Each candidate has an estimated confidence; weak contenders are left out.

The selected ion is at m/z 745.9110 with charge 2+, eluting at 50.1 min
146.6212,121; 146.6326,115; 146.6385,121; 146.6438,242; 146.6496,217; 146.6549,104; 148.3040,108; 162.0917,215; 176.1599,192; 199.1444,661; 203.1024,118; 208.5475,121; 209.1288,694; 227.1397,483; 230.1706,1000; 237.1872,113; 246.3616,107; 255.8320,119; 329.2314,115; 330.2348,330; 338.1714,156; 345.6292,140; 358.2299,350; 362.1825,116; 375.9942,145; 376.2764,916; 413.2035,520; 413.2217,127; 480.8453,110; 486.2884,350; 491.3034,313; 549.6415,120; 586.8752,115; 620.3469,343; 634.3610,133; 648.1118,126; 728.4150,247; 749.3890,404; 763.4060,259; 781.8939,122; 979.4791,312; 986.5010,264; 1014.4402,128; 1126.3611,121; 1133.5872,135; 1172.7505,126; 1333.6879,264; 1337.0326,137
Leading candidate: (+229.16)-QQLEEEEK(+229.16)
Match confidence: secure
Modified residues: a TMT 6/10/11-plex tag on the N-terminus and a TMT 6/10/11-plex tag on K8; Formula: C58[13C]8H109N13[15N]2O23; Mass error: +3.0 ppm; Explained intensity: 33%; From protein: Ceramide kinase (Cerk, Q8K4Q7); Residues: 359-366
Annotation: 230.1706: tag ion, 330.2348: a1, 358.2299: b1, 376.2764: y1, 486.2884: b2, 634.3610: y3, 728.4150: b4, 763.4060: y4, 986.5010: b6, 1133.5872: y7

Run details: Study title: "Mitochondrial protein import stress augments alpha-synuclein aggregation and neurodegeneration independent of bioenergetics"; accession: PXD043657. Sample origin: Mus musculus. Sample conditions: material: spinal cord, Triton X-100 insoluble fraction; extract: 0.5% Triton X-100 insoluble fraction. Proteins were proteolysed with trypsin. Which instrument? Orbitrap Fusion Lumos.